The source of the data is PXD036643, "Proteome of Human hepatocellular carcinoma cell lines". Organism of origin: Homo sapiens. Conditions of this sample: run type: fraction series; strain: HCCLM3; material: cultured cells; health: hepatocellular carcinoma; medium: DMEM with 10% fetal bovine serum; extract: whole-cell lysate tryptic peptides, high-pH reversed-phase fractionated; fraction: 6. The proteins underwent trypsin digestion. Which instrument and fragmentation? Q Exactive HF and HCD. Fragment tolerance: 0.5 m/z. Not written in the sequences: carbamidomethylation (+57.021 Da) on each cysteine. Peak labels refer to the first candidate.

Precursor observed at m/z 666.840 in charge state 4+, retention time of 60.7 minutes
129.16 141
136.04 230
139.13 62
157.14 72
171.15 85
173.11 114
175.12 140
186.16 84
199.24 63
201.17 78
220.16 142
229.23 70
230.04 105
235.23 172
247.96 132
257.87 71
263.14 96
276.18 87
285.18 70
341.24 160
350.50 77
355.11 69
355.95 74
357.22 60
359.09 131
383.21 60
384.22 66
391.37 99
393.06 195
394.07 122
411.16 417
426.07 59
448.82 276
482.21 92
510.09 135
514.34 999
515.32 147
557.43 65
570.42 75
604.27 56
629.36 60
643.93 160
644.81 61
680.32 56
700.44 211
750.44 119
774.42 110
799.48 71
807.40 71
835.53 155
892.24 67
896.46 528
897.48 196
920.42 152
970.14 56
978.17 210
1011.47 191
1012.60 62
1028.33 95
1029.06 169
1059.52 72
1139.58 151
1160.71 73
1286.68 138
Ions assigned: 175.12 y1 +R; 514.34 y4 +PNK; 257.87 y4++; 629.36 y5 +D; 700.44 y6 +A; 799.48 y7 +V; 896.46 y8 +P; 448.82 y8++; 1011.47 y9 +D; 1139.58 y10 +K; 570.42 y10++; 1286.68 y11 +F; 643.93 y11++; 750.44 y13++ +NV; 557.43 y15+++ +GI; 892.24 y16++ +L; 920.42 y17++ +G; 978.17 y18++ +N[Deamidated]; 247.96 b2 +CS; 411.16 b3 +Y; 510.09 b4 +V; 157.14 y1-H2O; 285.18 y2-H2O; 230.04 b2-H2O; 393.06 b3-H2O; 383.21 a3; 482.21 a4; 835.53 y15++ or y23+++; 136.04 imm(Y); 515.32 y4 iso1; 897.48 y8 iso1; 1012.60 y9 iso1
Sequence: CSYVVTN[Deamidated]GLGINVFKDPVADPNKR, probability 0.90
Modified residues: deamidation on N7
Explained intensity: 66%
Cleavages seen: 17 of 23